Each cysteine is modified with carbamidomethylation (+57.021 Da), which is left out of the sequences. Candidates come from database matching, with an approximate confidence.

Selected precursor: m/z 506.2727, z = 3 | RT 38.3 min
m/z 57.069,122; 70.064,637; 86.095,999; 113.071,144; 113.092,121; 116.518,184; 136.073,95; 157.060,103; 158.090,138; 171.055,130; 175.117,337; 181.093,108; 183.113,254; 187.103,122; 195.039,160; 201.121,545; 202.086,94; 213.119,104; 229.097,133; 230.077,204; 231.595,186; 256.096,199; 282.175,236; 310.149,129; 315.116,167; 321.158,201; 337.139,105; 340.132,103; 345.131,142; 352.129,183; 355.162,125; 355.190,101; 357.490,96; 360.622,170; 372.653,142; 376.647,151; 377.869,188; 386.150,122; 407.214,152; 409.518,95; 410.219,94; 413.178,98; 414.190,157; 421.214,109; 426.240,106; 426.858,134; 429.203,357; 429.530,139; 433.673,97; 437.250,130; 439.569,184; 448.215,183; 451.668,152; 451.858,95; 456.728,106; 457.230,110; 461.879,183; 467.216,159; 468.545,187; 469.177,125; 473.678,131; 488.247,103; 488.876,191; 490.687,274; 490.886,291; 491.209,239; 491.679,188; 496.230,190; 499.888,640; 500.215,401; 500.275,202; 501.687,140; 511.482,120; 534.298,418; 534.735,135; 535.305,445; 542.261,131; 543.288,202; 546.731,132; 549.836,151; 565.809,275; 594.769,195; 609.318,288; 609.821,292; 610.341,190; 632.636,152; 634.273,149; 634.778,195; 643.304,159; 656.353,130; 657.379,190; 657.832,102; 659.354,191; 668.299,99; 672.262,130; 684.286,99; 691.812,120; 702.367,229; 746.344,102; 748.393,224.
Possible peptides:
1. ISVSPLTAPHTTHR - 50%
Observed mass: 1515.796 Da
Annotation:
70.064,immonium P
86.095,immonium L/I
158.090,y1-NH3
175.117,y1
183.113,b2-H2O
201.121,b2
282.175,b3-H2O
410.219,y7++
439.569,y12+++
500.275,precursor-H2O+++
565.809,y10++
609.318,y11++
609.821,y11++ M+1
702.367,y13++
748.393,y6

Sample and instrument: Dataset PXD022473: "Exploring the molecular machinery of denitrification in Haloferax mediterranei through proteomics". The sample was prepared from Haloferax mediterranei ATCC 33500. Conditions of this sample: strain: R-4 (ATCC 33500); material: membrane fraction (detergent micelles); genotype: wild type; treatment: anaerobic with 50 mM nitrate (denitrifying); time: 6 days anaerobic incubation; medium: 20% salt water with 0.5% yeast extract; extract: Triton X-100 solubilised membrane proteins; method: reversed-phase peptide LC, positive ESI QTOF, Auto MS/MS. Peptides were generated by digestion with trypsin. Fragmentation used: CID.